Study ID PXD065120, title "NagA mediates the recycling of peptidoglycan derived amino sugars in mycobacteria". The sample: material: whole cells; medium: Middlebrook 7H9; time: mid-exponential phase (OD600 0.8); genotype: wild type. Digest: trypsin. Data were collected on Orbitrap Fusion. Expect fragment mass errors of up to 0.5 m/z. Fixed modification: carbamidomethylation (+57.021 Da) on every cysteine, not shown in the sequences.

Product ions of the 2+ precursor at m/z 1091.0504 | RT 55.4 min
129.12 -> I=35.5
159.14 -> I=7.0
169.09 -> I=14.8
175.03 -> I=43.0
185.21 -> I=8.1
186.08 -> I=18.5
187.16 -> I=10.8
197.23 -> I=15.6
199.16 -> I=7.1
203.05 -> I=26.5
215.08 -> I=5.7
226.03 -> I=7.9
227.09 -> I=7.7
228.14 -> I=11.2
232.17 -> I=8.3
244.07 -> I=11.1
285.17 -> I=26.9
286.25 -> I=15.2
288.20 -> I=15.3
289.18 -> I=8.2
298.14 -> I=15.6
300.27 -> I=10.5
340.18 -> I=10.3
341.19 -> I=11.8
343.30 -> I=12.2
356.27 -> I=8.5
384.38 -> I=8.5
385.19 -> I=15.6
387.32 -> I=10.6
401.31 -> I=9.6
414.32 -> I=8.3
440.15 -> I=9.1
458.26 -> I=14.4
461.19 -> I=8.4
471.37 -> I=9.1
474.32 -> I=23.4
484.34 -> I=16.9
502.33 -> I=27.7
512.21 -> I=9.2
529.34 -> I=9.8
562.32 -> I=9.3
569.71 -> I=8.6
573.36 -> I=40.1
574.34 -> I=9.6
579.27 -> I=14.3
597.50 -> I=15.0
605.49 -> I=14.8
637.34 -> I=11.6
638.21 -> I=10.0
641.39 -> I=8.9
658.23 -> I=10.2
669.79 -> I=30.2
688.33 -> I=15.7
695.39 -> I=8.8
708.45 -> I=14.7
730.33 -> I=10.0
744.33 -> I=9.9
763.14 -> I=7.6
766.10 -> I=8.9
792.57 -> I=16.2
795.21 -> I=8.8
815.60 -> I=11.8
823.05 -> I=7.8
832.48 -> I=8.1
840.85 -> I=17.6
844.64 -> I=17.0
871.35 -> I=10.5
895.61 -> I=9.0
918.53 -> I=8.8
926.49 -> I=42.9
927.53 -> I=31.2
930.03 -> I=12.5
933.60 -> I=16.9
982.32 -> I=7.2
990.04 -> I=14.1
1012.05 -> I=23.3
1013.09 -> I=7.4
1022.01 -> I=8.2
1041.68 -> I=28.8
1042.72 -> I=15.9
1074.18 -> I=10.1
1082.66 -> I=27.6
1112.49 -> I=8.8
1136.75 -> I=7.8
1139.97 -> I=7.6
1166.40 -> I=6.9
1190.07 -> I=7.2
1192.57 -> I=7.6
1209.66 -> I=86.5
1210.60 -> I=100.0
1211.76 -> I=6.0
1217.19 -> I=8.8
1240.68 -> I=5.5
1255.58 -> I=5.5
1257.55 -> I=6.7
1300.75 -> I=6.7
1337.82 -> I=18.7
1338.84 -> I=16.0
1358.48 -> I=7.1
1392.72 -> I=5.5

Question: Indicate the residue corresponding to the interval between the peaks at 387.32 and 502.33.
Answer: The spacing of 115.01 matches aspartate (D), whose residue mass is 115.03.

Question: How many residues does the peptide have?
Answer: Residues: 19.

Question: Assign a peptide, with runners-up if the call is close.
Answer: TTIADLNDKPADTHDVWLR (near certain)

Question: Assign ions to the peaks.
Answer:
ion	m/z
y3	474.32
y4	573.36
y5	688.33
y7	926.49
y8	1041.68
y9	1112.49
y10	1209.66
y10(2+)	605.49
y11	1337.82
y11(2+)	669.79
y16(2+)	933.60
y17(2+)	990.04
b2	203.05
b4	387.32
b5	502.33
b12	1255.58
y10-NH3	1192.57
b2-H2O	185.21
b3-H2O	298.14
b5-H2O	484.34
b6-H2O	597.50
y1 or a2	175.03
y2 or a3	288.20
W immonium	159.14
y4 iso1	574.34
y7 iso1	927.53
y8 iso1	1042.72
y11 iso1	1338.84

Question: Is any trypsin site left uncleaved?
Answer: No site was missed.

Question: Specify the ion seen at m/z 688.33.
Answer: m/z 688.33 is due to y5, that is, the last 5 residues (DVWLR), charge 1+.

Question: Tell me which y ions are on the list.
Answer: y3, y4, y5, y7, y8, y9, y10, y11, y16 and y17.

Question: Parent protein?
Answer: 2,3,4,5-tetrahydropyridine-2,6-dicarboxylate N-succinyltransferase (dapD, A0R2G5), residues 67 to 85.